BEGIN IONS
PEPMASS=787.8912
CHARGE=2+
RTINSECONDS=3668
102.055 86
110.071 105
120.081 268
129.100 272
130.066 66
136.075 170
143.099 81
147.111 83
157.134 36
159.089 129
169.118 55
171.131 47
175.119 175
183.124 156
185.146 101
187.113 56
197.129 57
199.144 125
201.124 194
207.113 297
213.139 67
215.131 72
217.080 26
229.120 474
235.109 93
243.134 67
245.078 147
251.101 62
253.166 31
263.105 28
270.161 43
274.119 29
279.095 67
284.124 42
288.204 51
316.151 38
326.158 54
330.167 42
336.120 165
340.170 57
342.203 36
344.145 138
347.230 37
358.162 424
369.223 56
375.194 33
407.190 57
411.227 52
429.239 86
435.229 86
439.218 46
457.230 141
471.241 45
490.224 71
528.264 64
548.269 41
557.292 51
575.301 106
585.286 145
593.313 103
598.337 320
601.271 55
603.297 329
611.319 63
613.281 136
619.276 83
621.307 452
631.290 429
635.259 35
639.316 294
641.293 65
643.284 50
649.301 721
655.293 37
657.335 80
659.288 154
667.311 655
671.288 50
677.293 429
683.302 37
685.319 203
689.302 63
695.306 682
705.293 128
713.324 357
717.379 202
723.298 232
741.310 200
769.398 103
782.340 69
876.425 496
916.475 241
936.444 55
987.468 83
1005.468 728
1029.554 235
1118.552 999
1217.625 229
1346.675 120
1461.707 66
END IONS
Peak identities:
ion	m/z
imm. E	102.055
imm. F	120.081
imm. Y	136.075
y1	175.119
a2	201.124
b2	229.120
y2	288.204
a3	330.167
internal EVL	342.203
internal DEV	344.145
b3	358.162
b4-H2O	439.218
b4	457.230
y4	598.337
y6	876.425
y7-H2O	987.468
y7	1005.468
y8	1118.552
y9	1217.625
y10	1346.675
y11	1461.707
Possible identities:
* LDEVLEYDYFLR	99%
Modifications: none; Explained intensity: 33%; Bond coverage: 9 of 11; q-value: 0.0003

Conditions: For digestion, trypsin was used.